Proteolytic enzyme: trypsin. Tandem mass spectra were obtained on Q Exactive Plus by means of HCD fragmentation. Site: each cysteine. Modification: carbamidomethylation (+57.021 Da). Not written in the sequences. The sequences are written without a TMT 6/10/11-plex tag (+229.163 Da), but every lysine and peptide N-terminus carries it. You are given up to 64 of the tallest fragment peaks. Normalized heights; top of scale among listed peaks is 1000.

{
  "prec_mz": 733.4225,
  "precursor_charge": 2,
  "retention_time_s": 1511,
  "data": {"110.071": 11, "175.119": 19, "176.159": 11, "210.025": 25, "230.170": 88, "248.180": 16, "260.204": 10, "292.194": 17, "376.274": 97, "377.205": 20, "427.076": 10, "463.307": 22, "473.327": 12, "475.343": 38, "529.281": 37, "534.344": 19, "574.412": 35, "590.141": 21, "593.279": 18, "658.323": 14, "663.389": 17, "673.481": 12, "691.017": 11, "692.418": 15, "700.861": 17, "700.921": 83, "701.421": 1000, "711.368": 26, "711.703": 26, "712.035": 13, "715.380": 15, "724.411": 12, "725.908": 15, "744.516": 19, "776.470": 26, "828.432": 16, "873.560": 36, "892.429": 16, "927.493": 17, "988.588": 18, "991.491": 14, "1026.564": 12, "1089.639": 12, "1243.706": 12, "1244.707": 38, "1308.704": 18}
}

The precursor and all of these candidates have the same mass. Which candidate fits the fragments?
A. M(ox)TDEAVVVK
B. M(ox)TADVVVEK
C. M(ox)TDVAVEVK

Choose A, M(ox)TDEAVVVK. Count of matched b and y ions: 12 for A, 4 for B and 8 for C.

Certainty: 99%
Peaks accounted for:
230.17,cleaved tag
376.27,y1
377.21,b1
475.34,y2
529.28,b3-CH4SO
574.41,y3
593.28,b3
658.32,b4-CH4SO
673.48,y4
701.42,prec-CH4SO 2+
724.41,prec-H2O 2+
744.52,y5
828.43,b6-CH4SO
873.56,y6
892.43,b6
927.49,b7-CH4SO
988.59,y7
991.49,b7
1026.56,b8-CH4SO
1089.64,y8